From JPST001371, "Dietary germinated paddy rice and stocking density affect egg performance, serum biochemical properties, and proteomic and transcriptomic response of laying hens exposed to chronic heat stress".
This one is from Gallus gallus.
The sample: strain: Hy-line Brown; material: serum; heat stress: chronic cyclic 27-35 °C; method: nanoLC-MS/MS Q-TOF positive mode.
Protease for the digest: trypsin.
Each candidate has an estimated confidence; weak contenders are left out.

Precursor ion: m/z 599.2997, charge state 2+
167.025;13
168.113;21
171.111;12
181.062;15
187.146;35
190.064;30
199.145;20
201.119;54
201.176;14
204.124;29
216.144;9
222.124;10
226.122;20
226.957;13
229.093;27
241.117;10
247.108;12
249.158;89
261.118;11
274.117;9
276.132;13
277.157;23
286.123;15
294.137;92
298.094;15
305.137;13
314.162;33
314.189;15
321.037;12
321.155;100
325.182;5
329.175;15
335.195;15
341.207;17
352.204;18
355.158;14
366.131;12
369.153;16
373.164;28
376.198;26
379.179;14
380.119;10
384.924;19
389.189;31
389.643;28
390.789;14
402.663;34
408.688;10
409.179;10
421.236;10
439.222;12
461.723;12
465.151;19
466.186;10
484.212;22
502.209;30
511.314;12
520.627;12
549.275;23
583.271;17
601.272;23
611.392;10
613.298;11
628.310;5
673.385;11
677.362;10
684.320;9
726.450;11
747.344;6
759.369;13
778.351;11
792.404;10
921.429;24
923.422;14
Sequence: YIEDKEVC(pam)K (tentative, 60%)
What each peak is:
- a2, 249.158
- b2, 277.157
- y2, 321.155
- b7++, 439.222
- internal-EDKE, 502.209
- y4, 549.275
- y5, 677.362
- b6, 778.351
- y6, 792.404
- y7, 921.429